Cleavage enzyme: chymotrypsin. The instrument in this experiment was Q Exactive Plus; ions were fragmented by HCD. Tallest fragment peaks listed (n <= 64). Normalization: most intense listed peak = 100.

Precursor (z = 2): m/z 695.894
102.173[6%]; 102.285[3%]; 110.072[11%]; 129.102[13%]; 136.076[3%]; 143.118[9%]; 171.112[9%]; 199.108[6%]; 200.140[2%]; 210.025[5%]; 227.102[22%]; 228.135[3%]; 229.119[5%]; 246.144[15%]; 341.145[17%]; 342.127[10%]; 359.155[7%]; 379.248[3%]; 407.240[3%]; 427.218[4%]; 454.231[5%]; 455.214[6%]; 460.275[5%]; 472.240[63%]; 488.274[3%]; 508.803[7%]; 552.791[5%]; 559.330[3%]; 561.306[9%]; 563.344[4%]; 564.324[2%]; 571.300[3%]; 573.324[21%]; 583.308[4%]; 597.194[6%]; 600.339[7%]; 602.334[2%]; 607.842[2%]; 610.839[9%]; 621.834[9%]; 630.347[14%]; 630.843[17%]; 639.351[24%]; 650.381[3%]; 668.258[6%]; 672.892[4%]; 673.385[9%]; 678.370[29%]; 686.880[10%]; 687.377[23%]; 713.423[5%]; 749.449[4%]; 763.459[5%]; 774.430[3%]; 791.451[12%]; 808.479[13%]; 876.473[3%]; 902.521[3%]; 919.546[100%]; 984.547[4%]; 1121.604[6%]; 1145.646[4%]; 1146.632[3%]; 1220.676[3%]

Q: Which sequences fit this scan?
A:
1. GIVHRDLKPENL: firm, 99%

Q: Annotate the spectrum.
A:
* 919.546 = b8
* 472.240 = y4
* 678.370 = b6
* 687.377 = parent-NH3++
* 227.102 = int. PE
* 573.324 = b10++
* 630.843 = b11++ isotope
* 341.145 = int. PEN
* 246.144 = y2
* 630.347 = b11++
* 791.451 = b7
* 110.072 = immonium H
* 621.834 = b11-NH3++
* 561.306 = y9++
* 171.112 = b2
* 143.118 = a2
* 610.839 = y10++
* 508.803 = b9++
* 600.339 = y5
* 1121.604 = y9
* 199.108 = int. PE-CO
* 455.214 = y4-NH3
* 460.275 = b8++
* 229.119 = y2-NH3
* 763.459 = a7
* 454.231 = y4-H2O
* 713.423 = y6
* 552.791 = y9-NH3++
* 563.344 = b5
* 1145.646 = b10
* 583.308 = y5-NH3
* 984.547 = y8
* 407.240 = b4
* 1220.676 = y10
* 902.521 = b8-NH3
* 774.430 = b7-NH3
* 379.248 = a4
* 228.135 = y2-H2O
* 564.324 = b10-H2O++

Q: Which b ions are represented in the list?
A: b2, b4, b5, b6, b7, b8, b9, b10 and b11.